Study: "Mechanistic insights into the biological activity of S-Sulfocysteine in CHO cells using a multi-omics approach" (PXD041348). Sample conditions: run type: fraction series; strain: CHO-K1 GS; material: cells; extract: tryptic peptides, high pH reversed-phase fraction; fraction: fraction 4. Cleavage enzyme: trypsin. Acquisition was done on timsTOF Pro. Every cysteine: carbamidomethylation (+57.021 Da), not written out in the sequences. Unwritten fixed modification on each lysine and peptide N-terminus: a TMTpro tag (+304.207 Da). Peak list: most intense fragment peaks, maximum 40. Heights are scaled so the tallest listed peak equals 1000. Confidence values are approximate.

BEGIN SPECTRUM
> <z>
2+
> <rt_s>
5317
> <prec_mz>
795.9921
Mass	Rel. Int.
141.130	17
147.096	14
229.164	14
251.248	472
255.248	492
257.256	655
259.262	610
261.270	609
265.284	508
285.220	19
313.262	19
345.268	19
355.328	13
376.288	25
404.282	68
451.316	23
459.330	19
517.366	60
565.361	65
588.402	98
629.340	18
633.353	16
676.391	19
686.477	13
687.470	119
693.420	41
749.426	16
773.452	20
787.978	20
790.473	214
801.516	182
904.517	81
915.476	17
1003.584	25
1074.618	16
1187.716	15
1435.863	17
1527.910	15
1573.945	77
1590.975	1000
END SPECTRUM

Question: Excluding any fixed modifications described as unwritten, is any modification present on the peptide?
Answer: Negative.

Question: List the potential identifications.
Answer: VLAVNPQNK
Assignment confidence: 99%

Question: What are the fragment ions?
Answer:
| m/z | ion |
|---|---|
| 1590.975 | precursor |
| 790.473 | y(4) |
| 801.516 | b(5) |
| 687.470 | b(4) |
| 588.402 | b(3) |
| 904.517 | y(5) |
| 404.282 | b(1) |
| 565.361 | y(2) |
| 517.366 | b(2) |
| 693.420 | y(3) |
| 376.288 | a(1) |
| 1003.584 | y(6) |
| 451.316 | y(1) |
| 773.452 | y(4)-NH3 |
| 676.391 | y(3)-NH3 |
| 1074.618 | y(7) |
| 1187.716 | y(8) |

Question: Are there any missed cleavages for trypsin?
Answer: No, none.

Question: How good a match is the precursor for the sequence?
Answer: The calculated m/z equals 795.9948; accordingly, the error equals -3.4 ppm.

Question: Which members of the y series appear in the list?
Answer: y1, y2, y3, y4, y5, y6, y7 and y8.